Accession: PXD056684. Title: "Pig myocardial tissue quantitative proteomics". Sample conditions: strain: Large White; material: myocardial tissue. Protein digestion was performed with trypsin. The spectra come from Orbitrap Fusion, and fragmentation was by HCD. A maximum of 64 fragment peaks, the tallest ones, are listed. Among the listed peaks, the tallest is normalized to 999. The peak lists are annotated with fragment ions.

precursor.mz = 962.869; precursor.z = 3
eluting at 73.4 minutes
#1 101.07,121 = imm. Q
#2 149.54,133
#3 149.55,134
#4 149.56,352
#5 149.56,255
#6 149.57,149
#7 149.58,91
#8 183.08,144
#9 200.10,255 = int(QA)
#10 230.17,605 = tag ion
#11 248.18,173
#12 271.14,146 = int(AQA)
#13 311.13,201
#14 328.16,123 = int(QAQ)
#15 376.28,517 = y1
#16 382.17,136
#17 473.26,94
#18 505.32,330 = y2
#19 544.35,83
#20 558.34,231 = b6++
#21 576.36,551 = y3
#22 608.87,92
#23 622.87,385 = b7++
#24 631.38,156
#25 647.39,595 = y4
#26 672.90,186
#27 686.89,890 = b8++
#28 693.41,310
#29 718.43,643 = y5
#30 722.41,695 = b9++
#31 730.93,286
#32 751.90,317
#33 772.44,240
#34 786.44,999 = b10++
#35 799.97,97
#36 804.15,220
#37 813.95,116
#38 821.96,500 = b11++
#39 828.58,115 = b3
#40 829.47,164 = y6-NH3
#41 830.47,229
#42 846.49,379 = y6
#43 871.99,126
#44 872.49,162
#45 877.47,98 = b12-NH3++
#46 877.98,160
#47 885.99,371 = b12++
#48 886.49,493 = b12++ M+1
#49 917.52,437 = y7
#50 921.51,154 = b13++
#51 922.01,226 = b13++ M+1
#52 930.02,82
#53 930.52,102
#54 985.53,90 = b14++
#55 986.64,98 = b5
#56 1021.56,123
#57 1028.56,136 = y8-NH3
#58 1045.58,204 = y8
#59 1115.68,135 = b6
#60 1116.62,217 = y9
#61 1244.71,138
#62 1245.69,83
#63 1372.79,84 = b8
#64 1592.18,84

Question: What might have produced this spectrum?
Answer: (tmt)-LK(tmt)QSAEEQAQAQAQAQAAAEK(tmt)
Probability correct: 99%